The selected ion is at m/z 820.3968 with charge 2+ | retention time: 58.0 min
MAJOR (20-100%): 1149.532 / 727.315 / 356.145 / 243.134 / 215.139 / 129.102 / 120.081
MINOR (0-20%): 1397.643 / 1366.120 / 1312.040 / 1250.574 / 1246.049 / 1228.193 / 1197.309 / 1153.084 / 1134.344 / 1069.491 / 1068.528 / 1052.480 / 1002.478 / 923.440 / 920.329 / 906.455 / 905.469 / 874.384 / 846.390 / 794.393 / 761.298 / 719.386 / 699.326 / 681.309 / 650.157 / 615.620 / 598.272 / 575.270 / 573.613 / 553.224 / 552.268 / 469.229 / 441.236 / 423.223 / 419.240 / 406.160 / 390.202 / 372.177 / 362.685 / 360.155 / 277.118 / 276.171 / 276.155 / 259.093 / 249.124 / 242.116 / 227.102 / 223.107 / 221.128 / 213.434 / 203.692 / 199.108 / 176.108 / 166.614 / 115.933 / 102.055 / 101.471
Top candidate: IEFTPEQ(+0.98)IEEFKE
P(correct): 0.99
PTMs: deamidation on Q7
Elemental formula: C75H110N14O27
Monoisotopic mass: 1638.7665 Da
Mass error: +7.7 ppm
Organism: Homo sapiens
Observed mass: 1638.779 Da
Residues whose order the peaks leave open: I1-E2, K12-E13
Matched peaks: {"243.134": "b2", "215.139": "a2", "356.145": "int PEQ(+0.98)", "1149.532": "y9", "120.081": "imm. F", "727.315": "int PEQ(+0.98)IEE", "469.229": "int PEQ(+0.98)I", "249.124": "int FT", "227.102": "int PE", "276.171": "int FK", "681.309": "y5", "598.272": "int PEQ(+0.98)IE", "423.223": "y3", "276.155": "y2", "1250.574": "y10", "102.055": "imm. E", "390.202": "b3", "552.268": "y4", "575.270": "y9(2+)", "221.128": "int FT-28", "923.440": "y7", "699.326": "y11(2+)", "846.390": "b7", "406.160": "int EEF", "794.393": "y6", "277.118": "int EF", "372.177": "int EQ(+0.98)I", "199.108": "int TP", "259.093": "int EQ(+0.98)", "1397.643": "y11", "1052.480": "y8"}

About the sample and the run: The sample under study is from Homo sapiens. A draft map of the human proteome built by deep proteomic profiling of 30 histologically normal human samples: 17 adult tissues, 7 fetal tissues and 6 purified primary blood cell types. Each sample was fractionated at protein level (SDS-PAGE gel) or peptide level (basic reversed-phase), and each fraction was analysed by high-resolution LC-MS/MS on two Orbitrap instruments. Experimental condition: clinical group: histologically normal; time: adult; material: heart; extract: basic reversed-phase peptide fractionation; method: basic reversed-phase fractionation, LTQ Orbitrap Velos; fraction: 11. Fragmentation = HCD.